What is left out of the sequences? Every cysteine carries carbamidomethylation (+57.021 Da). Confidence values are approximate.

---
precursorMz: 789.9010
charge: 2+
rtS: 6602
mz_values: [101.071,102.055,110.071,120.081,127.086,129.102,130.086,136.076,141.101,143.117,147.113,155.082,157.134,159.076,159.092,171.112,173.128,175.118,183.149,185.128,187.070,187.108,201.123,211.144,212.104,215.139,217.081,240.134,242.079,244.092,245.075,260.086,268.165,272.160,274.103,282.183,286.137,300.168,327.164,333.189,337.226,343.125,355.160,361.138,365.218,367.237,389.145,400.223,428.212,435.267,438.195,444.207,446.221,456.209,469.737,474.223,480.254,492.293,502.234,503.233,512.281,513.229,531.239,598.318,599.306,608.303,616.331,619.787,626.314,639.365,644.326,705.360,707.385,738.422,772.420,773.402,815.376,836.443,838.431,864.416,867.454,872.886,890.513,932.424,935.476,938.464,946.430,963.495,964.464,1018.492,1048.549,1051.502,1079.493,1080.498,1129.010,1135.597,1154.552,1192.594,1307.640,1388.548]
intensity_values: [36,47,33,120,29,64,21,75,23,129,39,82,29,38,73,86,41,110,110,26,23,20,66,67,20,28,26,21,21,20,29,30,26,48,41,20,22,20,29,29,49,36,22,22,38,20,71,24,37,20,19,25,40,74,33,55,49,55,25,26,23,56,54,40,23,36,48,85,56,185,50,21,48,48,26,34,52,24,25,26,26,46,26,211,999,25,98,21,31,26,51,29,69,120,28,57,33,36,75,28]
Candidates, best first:
1. GITN[Deamidated]GSIPMGAVFASR: 99%
Monoisotopic mass: 1577.7872 Da
Error: +0.2 ppm
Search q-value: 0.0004
Protein match: Omega-amino acid:pyruvate transaminase (opaA, Q1M444)
Organism: Rhizobium johnstonii
Neutral mass: 1577.787 Da
Order taken from the database: G1-I2, G10-V12, A14-S15
Interpreted peaks: imm F = 120.081; a2 = 143.117; b2 = 171.112; y1 = 175.118; N[Deamidated]GS-18 internal = 242.079; N[Deamidated]GS internal = 260.086; b3 = 272.160; TN[Deamidated]G internal = 274.103; y3 = 333.189; b5 = 444.207; y4 = 480.254; b6-18 = 513.229; b6 = 531.239; a7 = 616.331; b7-18 = 626.314; b7 = 644.326; y7 = 707.385; y8 = 838.431; y9 = 935.476; y10 = 1048.549; y11 = 1135.597; y12 = 1192.594; y13 = 1307.640

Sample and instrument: The proteins had been digested by trypsin. Fragmentation was carried out by HCD, with Orbitrap Exploris 480 as the instrument.